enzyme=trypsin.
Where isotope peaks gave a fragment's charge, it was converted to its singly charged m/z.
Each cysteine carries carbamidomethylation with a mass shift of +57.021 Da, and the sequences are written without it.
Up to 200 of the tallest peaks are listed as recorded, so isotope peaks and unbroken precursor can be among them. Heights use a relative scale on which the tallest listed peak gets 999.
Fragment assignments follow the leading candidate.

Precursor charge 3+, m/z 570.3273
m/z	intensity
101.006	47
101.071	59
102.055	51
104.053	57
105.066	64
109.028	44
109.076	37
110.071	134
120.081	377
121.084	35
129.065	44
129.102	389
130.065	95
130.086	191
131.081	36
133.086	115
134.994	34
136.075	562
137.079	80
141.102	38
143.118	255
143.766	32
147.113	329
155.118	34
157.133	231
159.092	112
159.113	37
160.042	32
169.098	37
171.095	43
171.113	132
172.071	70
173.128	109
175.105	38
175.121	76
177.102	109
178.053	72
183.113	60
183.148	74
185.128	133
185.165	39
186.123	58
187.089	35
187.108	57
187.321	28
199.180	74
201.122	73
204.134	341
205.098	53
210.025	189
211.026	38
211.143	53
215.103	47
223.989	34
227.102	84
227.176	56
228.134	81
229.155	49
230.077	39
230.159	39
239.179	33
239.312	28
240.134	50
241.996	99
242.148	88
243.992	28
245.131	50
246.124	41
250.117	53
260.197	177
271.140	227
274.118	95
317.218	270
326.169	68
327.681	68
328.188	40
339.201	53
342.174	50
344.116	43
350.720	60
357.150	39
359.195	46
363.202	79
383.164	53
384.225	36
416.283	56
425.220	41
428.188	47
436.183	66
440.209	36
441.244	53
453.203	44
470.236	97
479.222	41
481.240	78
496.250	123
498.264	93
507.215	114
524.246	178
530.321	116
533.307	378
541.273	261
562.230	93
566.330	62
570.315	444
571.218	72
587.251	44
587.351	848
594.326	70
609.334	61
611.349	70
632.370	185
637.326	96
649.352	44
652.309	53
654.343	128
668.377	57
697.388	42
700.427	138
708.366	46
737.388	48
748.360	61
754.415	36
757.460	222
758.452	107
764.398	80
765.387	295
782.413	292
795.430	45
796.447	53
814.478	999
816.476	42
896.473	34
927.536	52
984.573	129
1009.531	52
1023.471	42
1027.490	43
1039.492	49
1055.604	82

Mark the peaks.
y1 +K = 147.113, y2 +G = 204.134, y3 +L = 317.218, y3^2 = 159.113, y4 +V = 416.283, y5 +N = 530.321, y6 +G = 587.351, y7 +L = 700.427, y7^2 = 350.720, y8 +G = 757.460, y9 +G = 814.478, y11 +GL = 984.573, y12 +A = 1055.604, b2 +LA = 185.128, b3 +G = 242.148, b5 +NN = 470.236, b6 +A = 541.273, b7 +L = 654.343, b9 +AG = 782.413, b12 +LGG = 1009.531, y1-18 = 129.102, y1-17 = 130.086, y2-18 = 186.123, y2-17 = 187.108, y17-17^2 = 754.415, b5-17 = 453.203, b6-17 = 524.246, b7-17 = 637.326, b8-17 = 708.366, b9-18 = 764.398, b9-17 = 765.387, a2 = 157.133, internal AG-28 = 101.071, internal AG = 129.065, internal GL-28 = 143.118, internal GL = 171.113, internal GN = 172.071, internal GLG = 228.134, internal GNV = 271.140, internal GLGN = 342.174, internal AGNN = 357.150, internal LGNV = 384.225

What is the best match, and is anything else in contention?
LAGNNALAGLGGLGNVLGK (confidence 0.99)

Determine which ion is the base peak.
Ion y9 is the peak at m/z 814.478: the last 9 residues (GGLGNVLGK), charge 1+.

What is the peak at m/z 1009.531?
For m/z 1009.531, the assignment is b12: the first 12 residues (LAGNNALAGLGG), charge 1+.

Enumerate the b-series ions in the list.
b2, b3, b5, b6, b7, b9 and b12.

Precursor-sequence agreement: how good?
theoretical_mz=570.3283; error=-1.8 ppm.